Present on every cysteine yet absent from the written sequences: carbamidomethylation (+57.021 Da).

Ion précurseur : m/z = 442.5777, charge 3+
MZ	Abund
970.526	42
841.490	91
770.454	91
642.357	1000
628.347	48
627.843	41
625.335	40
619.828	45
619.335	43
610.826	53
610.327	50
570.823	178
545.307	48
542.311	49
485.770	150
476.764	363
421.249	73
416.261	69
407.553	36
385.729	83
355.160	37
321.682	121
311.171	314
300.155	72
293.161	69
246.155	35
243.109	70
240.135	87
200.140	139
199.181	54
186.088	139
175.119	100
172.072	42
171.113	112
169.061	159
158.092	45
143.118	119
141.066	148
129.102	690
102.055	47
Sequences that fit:
1. ANGLEAKPEQIR (prob. 99%)
Chemical formula: C56H96N18O19 | Monoisotopic mass: 1324.7099 Da | Explained intensity: 70% | Cleavages seen: 10 of 11 | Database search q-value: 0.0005 | Species: Burkholderia thailandensis | Order taken from the database: Q10-I11
Assigned peaks:
  175.119 y1+
  416.261 y3+
  545.307 y4+
  642.357 y5+
  321.682 y5++
  770.454 y6+
  385.729 y6++
  841.490 y7+
  421.249 y7++
  970.526 y8+
  485.770 y8++
  542.311 y9++
  570.823 y10++
  627.843 y11++
  186.088 b2+
  243.109 b3+
  625.335 y5-NH3+
  476.764 y8-H2O++
  619.335 y11-NH3++
  169.061 b2-NH3+
  158.092 a2+
  143.118 internal GL-CO
  171.113 internal GL
  172.072 internal NG
  200.140 internal AK
  300.155 internal GLE
  355.160 internal PEQ
  102.055 imm(E)
  628.347 y11++ iso1

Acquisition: The study's record names Homo sapiens and Burkholderia thailandensis. Conditions of this sample: extract: total lysate (input); fraction: gel band 9. The digesting enzyme was trypsin. Instrument used: Q Exactive.